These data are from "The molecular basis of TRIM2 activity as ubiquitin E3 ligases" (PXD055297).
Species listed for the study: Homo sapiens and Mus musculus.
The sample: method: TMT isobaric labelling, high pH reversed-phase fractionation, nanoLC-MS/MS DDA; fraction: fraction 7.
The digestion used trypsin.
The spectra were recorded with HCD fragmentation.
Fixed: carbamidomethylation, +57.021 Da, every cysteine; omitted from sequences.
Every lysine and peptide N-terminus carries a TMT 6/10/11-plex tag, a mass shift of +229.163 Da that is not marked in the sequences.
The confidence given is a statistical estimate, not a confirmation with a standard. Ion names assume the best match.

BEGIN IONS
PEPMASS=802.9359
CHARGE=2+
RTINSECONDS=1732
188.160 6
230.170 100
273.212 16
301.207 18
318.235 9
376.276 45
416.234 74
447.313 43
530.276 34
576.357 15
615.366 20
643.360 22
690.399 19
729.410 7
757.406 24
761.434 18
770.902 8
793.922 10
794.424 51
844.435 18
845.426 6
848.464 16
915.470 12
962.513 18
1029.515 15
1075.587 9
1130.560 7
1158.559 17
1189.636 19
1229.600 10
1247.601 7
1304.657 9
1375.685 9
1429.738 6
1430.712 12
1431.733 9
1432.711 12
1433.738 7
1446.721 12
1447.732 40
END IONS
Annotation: cleaved tag (230.17) | b2 (416.23) | precursor-NH3++ (794.42) | y1 (376.28) | y2 (447.31) | b3 (530.28) | b5 (757.41) | b4 (643.36) | a4 (615.37) | y9 (1189.64) | y4 (690.40) | b6 (844.44) | y5 (761.43) | b1 (301.21) | y7 (962.51) | b9 (1158.56) | y6 (848.46) | a1 (273.21) | b8 (1029.52) | y3 (576.36) | b7 (915.47) | precursor-H2O++ (793.92) | b10 (1229.60) | y8 (1075.59) | y10 (1304.66) | a9 (1130.56) | a5 (729.41)
Interpretation: ADNLNSANEAK (99%)
Modified residues: only the fixed ones; Elemental formula: C61[13C]8H115N17[15N]2O24; Calculated mass: 1603.8571 Da; Bonds covered: 10 of 10; Measured neutral mass: 1603.857 Da; Order not shown by the fragments: none